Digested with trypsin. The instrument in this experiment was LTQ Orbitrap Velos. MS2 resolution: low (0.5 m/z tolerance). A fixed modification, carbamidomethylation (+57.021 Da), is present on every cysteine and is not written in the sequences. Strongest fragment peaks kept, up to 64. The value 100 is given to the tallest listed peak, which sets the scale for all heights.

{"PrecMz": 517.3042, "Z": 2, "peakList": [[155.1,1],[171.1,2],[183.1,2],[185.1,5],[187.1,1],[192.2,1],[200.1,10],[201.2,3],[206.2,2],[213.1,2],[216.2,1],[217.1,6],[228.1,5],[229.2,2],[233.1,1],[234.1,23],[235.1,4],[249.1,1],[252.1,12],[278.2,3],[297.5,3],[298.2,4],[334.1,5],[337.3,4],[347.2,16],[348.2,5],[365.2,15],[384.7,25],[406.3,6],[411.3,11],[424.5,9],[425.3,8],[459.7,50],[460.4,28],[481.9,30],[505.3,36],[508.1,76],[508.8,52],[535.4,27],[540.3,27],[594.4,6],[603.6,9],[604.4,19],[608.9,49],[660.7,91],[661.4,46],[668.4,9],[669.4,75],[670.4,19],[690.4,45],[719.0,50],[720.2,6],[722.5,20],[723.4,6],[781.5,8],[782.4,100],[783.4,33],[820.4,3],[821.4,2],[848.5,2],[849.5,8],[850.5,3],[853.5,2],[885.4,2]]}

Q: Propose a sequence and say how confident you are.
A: DK[Label:13C(6)15N(2)]LEEILR[Label:13C(6)15N(4)]
Certainty: 98%

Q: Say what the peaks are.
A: 185.1: y1, 234.1: b2-H2O, 252.1: b2, 298.2: y2, 337.3: a3, 347.2: b3-H2O, 365.2: b3, 411.3: y3, 459.7: y7^2, 508.1: precursor-H2O^2, 540.3: y4, 669.4: y5, 670.4: y5 iso1, 782.4: y6, 783.4: y6 iso1, 849.5: b7, 850.5: b7 iso1